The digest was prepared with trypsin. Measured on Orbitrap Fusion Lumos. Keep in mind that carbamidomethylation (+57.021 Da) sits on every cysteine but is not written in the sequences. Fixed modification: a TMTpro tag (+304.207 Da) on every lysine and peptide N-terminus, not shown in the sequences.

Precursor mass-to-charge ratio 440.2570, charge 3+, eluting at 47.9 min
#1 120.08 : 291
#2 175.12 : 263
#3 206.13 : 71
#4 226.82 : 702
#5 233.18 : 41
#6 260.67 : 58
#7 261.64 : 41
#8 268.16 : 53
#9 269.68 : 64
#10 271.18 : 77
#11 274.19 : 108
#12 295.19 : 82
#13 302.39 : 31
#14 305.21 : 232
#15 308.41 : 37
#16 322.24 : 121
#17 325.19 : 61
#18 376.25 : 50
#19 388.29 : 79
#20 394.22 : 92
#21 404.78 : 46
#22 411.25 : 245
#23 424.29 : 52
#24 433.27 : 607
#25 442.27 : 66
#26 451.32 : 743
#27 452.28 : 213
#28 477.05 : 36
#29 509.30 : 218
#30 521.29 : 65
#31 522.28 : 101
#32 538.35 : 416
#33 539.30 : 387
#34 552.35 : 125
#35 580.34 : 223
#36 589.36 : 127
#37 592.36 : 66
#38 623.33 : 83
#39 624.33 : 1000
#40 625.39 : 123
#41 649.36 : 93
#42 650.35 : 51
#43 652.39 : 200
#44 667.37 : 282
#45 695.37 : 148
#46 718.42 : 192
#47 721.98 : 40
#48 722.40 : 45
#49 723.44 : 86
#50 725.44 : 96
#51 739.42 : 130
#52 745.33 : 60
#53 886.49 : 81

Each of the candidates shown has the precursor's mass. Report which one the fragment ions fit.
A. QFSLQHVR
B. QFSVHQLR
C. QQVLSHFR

Answer: A
Matching the b and y ions to the spectrum gives 11 for A, 7 for B and 3 for C.

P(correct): 99%
Assignments:
175.12  y1 +R
274.19  y2 +V
411.25  y3 +H
206.13  y3++
539.30  y4 +Q
652.39  y5 +L
739.42  y6 +S
886.49  y7 +F
433.27  b1 +Q
580.34  b2 +F
667.37  b3 +S
394.22  y3-NH3
521.29  y4-H2O
522.28  y4-NH3
261.64  y4-NH3++
722.40  y6-NH3
649.36  b3-H2O
650.35  b3-NH3
552.35  a2
120.08  F immonium
305.21  whole tag